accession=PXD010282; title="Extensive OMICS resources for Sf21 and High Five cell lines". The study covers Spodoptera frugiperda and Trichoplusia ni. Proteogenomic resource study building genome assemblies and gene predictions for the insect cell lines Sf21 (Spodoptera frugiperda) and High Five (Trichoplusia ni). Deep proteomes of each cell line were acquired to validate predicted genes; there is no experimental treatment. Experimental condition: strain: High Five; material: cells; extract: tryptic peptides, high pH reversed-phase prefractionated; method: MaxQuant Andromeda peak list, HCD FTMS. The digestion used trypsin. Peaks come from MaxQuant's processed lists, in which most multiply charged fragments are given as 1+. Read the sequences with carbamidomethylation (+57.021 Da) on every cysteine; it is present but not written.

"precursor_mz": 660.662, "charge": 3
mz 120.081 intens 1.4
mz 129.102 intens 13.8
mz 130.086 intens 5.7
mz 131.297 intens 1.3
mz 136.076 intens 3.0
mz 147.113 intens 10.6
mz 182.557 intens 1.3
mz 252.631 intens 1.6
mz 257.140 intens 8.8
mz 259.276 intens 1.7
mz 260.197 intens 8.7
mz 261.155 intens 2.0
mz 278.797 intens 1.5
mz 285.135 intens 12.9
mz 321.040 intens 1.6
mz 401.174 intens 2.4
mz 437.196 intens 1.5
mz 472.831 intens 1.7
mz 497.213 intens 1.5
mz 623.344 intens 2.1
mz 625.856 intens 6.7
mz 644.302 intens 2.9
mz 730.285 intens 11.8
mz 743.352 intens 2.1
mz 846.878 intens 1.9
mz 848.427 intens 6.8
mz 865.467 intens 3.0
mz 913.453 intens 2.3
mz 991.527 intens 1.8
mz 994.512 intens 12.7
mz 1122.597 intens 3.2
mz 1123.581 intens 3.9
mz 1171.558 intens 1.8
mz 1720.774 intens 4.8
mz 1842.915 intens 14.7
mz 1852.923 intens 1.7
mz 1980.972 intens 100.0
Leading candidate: HFDTNDKKEELYAELK
Estimated confidence: secure
Runners-up: none
PTMs: none
Formula: C88H134N22O30
Calculated mass: 1978.9636 Da
Bond coverage: 9 of 15
Measured neutral mass: 1978.964 Da
Residues whose order the peaks leave open: D3-D6, E10-L11, Y12-E14
Annotated peaks: 120.081 imm. F; 129.102 y1-H2O; 130.086 y1-NH3; 136.076 imm. Y; 147.113 y1; 257.140 a2; 260.197 y2; 285.135 b2; 623.344 y5; 625.856 y10^2; 730.285 b6; 848.427 y14^2; 865.467 y7; 913.453 y15-NH3^2; 994.512 y8; 1122.597 y9; 1720.774 b14; 1842.915 y15